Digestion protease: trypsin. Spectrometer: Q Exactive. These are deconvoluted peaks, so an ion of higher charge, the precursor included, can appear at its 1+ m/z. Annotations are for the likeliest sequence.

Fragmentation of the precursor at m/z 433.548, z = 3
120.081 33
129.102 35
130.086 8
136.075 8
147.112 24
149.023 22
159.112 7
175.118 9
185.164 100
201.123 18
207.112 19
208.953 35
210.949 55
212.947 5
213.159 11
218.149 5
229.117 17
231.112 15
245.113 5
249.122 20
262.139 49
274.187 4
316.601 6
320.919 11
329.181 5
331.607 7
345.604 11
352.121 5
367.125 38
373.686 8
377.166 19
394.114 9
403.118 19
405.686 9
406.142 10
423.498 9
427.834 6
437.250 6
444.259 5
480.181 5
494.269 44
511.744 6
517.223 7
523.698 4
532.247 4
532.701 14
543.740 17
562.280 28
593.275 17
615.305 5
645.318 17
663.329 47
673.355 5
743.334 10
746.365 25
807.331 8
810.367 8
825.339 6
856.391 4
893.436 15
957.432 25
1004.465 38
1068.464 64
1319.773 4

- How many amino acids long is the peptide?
  11 residues.

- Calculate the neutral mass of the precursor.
  Computed: 1297.622 Da. Method: (m/z − 1.00728) × 3.

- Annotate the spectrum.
  185.16: a2, 1068.46: y9-H2O, 262.14: y2, 663.33: y6, 129.10: y1-H2O, 120.08: F immonium, 562.28: y5, 957.43: y8, 746.37: y7-CH4SO, 147.11: y1, 377.17: y3, 201.12: int VE-CO, 593.28: y10^2+, 543.74: y9^2+, 229.12: int VE, 645.32: y6-H2O, 893.44: y8-CH4SO, 213.16: b2, 405.69: y7^2+, 373.69: y7-CH4SO^2+, 810.37: y7, 130.09: y1-NH3, 511.74: y9-CH4SO^2+, 673.36: b6-CH4SO, 245.11: y2-NH3

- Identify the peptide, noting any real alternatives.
  LVEFM(ox)TGKDDK (99%)

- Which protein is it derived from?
  Large ribosomal subunit protein eL18x (RPL18C, Q940B0), residues 67 to 77; the same sequence is also encoded elsewhere (other genes: 2).

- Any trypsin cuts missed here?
  Cleavage did not occur after K8; the total is 1.

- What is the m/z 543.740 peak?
  The identity of the m/z 543.740 peak is y9^2+: the last 9 residues (EFMTGKDDK), charge 2+.